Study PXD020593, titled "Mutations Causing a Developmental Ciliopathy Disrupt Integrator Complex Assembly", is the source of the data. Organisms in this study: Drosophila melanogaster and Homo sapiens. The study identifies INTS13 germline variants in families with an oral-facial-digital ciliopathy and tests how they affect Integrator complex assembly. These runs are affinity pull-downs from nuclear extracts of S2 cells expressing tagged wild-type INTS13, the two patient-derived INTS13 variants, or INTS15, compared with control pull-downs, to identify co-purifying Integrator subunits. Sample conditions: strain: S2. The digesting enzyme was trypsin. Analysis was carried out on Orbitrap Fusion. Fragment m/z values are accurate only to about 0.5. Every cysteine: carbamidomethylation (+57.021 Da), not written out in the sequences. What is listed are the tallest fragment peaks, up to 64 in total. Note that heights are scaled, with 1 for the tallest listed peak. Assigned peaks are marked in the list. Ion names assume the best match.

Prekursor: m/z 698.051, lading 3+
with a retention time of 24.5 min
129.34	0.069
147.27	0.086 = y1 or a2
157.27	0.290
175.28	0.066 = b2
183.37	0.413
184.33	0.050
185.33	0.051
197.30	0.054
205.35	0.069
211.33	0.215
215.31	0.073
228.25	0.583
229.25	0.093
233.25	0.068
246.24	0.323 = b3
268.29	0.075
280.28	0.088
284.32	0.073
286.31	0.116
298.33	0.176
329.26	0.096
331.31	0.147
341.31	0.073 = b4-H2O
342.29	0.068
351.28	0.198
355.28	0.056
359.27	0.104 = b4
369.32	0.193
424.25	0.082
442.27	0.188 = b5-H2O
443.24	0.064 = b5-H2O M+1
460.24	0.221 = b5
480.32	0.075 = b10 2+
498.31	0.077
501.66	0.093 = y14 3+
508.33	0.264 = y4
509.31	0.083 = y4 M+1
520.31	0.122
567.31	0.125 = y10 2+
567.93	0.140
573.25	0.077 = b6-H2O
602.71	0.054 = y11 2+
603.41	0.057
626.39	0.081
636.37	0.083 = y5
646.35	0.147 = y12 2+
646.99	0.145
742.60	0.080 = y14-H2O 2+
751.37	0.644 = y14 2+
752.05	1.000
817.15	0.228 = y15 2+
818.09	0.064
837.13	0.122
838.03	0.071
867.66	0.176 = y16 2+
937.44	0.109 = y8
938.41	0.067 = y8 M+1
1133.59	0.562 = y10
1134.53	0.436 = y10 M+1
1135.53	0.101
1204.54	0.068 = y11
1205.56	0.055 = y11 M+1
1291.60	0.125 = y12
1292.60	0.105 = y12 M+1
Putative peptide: SSAITMPISAPVSTLKPTYK
Match probability: 99%
Cleavages seen: 11 of 19
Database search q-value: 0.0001
From protein: Uncharacterized protein, isoform B (Dmel\CG10600, B7YZX6)
Residues: 1312-1331
Organism: Drosophila melanogaster
Neutral mass: 2091.131 Da